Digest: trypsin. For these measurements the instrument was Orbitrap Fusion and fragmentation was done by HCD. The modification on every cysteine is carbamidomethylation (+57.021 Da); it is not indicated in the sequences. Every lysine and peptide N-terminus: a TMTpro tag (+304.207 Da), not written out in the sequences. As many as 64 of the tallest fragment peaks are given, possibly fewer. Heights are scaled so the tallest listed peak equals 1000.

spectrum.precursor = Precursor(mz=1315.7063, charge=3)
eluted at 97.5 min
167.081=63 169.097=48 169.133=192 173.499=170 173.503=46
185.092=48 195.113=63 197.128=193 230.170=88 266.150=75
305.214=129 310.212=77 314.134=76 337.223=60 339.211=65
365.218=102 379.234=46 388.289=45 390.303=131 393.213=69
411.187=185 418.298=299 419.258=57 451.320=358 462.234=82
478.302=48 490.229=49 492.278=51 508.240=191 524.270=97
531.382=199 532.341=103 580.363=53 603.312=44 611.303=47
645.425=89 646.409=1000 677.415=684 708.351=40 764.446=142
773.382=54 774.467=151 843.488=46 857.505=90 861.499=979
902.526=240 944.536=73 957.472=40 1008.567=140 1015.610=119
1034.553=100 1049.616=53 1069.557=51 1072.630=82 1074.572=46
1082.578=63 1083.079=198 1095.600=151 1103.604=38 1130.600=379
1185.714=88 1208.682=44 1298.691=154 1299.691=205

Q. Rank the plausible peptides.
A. ILDPNSGEPAPVLSSPPPTDLSTFLSFPSPEK (very high)

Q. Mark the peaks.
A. internal SP-18 167.081, internal PA 169.097, internal PV-28 169.133, internal SP 185.092, internal PP 195.113, internal PV 197.128, internal PAP 266.150, cleaved tag 305.214, internal PVL 310.212, internal PTD 314.134, y3^2 339.211, internal PAPV 365.218, a1 390.303, internal PPPT 393.213, internal PPTD 411.187, b1 418.298, y1 451.320, internal PAPVL 478.302, internal PPPTD 508.240, internal PPTDL 524.270, b2 531.382, y2 580.363, internal PPTDLS 611.303, b3 646.409, y3 677.415, y4 764.446, y5-18 843.488, b5 857.505, y5 861.499, b6 944.536, y6 1008.567, y17^2 1082.578, y7 1095.600, b8 1130.600, y8 1208.682, b10 1298.691, b10 iso1 1299.691

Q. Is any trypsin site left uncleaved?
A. No missed cleavages.

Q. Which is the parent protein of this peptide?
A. Ran GTPase-activating protein 1 (Rangap1, A0A0G2K5R3), residues 461 to 492.